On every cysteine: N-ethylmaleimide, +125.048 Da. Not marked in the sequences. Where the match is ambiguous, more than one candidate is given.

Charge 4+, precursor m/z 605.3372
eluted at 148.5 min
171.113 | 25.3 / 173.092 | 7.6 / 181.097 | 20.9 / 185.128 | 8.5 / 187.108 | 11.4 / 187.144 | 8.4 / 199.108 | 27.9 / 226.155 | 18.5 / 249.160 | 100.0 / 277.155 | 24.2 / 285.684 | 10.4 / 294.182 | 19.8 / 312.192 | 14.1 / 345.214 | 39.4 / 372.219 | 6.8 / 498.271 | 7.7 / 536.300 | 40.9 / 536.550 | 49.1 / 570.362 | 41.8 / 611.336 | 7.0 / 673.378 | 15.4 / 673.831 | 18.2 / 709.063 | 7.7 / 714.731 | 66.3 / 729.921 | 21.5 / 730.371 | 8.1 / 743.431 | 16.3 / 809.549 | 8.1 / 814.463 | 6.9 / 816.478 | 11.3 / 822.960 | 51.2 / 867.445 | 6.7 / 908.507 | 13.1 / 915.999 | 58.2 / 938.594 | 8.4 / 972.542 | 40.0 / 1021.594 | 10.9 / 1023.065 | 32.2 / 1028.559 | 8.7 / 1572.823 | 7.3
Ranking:
1. IYPTLWWLYRDDLLPKPTK - 0.99
Molecular formula: C119H176N26O28; Calculated mass: 2417.3147 Da; Precursor error: +2.0 ppm; Bonds covered: 9 of 18; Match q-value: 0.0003; Protein: Glucose-6-phosphate 1-dehydrogenase (G6pd, P12646); Species: Drosophila melanogaster; Observed mass: 2417.320 Da
Annotated peaks: 345.214 [y3 +PTK], 570.362 [y5 +PK], 285.684 [y5²⁺], 673.378 [y11²⁺], 729.921 [y12²⁺ +L], 822.960 [y13²⁺ +W], 915.999 [y14²⁺ +W], 972.542 [y15²⁺ +L], 1023.065 [y16²⁺ +T], 714.731 [y17³⁺ +P], 536.300 [y17⁴⁺], 277.155 [b2 +IY], 1028.559 [b16-H2O²⁺], 249.160 [a2], 171.113 [int PT-CO], 181.097 [int PT-H2O], 199.108 [int PT], 226.155 [int PK], 294.182 [int PTL-H2O], 312.192 [int PTL], 498.271 [int PTLW], 536.550 [y17⁴⁺+i]

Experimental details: Biological source: Drosophila melanogaster. The sample: strain: S2R+; material: cells; silac mix: Hakai knockdown (heavy) vs lacZ control knockdown (light), forward. Digestion was done with trypsin. The instrument in this experiment was Q Exactive Plus; ions were fragmented by HCD.